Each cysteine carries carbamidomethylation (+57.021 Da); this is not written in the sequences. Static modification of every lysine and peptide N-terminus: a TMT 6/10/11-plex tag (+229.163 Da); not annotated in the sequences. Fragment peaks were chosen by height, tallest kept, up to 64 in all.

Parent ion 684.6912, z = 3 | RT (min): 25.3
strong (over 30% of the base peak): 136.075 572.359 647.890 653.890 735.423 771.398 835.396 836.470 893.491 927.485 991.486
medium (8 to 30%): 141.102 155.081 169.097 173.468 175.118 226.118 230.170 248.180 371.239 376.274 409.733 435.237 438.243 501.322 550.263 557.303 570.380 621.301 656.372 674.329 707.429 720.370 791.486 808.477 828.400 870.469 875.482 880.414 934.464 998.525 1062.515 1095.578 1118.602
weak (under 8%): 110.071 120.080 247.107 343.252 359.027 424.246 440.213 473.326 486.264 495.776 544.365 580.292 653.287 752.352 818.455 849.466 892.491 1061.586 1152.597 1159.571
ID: IGTAYTGPAGVDVADLM[+15.9949]R [0.99]
PTMs: oxidation on M17
Monoisotopic mass: 2051.0560 Da
Precursor mass error: -2.1 ppm
Matched intensity: 75%
Cleavages seen: 15 of 17
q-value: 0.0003
Protein: Mitochondrial import receptor subunit TOM20 (CTHT_0034620, G0S6E4)
Species: Chaetomium thermophilum
Residues the ladder does not order: G2-T3, L16-M17
Assignments: 175.118 = y1, 435.237 = y3, 550.263 = y4, 621.301 = y5, 720.370 = y6, 835.396 = y7, 934.464 = y8, 991.486 = y9, 1062.515 = y10, 1159.571 = y11, 580.292 = y11++, 343.252 = b1, 501.322 = b3, 572.359 = b4, 735.423 = b5, 836.470 = b6, 893.491 = b7, 1061.586 = b9, 1118.602 = b10, 371.239 = y3-CH4SO, 486.264 = y4-CH4SO, 557.303 = y5-CH4SO, 656.372 = y6-CH4SO, 771.398 = y7-CH4SO, 870.469 = y8-CH4SO, 927.485 = y9-CH4SO, 998.525 = y10-CH4SO, 1095.578 = y11-CH4SO, 1152.597 = y12-CH4SO, 818.455 = b6-H2O, 875.482 = b7-H2O, 473.326 = a3, 544.365 = a4, 707.429 = a5, 808.477 = a6, 141.102 = int. PA-CO, 155.081 = int. GP, 169.097 = int. PA, 226.118 = int. GPA, 440.213 = int. PAGVD, 136.075 = imm. Y, 230.170 = tag ion

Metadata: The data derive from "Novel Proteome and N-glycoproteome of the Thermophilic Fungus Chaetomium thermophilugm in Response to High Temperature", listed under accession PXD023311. The analysed material came from Thermochaetoides thermophila. Protease: trypsin. Instrument: Q Exactive Plus; fragmentation: HCD.